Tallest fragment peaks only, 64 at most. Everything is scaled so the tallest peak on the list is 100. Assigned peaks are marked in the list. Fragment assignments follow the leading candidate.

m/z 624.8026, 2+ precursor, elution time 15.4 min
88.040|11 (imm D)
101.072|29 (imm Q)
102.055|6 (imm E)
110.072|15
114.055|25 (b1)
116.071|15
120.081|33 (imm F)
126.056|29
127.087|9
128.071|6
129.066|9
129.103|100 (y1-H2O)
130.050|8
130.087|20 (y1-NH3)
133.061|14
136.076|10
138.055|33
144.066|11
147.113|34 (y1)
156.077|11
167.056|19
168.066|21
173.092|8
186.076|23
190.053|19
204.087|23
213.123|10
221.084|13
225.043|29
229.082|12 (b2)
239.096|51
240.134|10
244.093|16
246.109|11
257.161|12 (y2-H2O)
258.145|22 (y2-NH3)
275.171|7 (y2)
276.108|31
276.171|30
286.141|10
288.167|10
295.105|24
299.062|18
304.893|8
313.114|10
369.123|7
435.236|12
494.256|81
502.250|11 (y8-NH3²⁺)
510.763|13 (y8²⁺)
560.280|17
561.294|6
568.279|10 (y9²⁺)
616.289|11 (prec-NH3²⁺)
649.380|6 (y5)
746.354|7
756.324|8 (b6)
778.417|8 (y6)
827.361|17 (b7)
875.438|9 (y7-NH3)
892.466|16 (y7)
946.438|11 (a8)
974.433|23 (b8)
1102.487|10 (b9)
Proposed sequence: [Acetyl]-ADQNERAFQK
How sure: near certain, 99%
Formula: C52H81N17O19
Monoisotopic mass: 1247.5895 Da
Backbone bonds with an ion: 9 of 9
From protein: Small ribosomal subunit protein uS17 (HERILL_LOCUS11245, A0A7R8UX08)
Observed mass: 1247.591 Da
Order not shown by the fragments: none

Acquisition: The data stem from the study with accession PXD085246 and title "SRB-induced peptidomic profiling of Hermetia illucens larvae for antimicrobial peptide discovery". Sample organism: Hermetia illucens. Whole larvae collected 24 h after injection were ground in liquid nitrogen and lysed in 8 M urea with protease inhibitor, sonicated and centrifuged; peptides were collected by ultrafiltration and analysed by EASY-nLC 1200 nanoLC-MS/MS on a Q Exactive HF-X. Sample details: material: whole larvae; time: fifth-instar larvae, 24 h after challenge; treatment: untreated control; extract: 8 M urea lysate, ultrafiltration filtrate (peptides). The analysis was done without digesting the sample with a protease. Fragmentation: HCD; instrument: Q Exactive HF-X.